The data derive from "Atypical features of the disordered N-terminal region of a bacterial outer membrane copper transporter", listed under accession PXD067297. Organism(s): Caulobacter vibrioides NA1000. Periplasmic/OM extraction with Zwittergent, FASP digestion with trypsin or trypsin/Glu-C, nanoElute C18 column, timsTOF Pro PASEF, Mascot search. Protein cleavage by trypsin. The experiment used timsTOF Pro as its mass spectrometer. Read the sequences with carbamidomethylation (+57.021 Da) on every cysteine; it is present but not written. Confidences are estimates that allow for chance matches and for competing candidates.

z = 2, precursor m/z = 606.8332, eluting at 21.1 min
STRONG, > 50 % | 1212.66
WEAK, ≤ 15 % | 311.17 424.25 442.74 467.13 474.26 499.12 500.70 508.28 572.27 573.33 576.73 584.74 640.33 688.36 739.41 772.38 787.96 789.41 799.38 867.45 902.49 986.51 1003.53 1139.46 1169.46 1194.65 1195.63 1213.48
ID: no reliable match
Observed mass: 1211.652 Da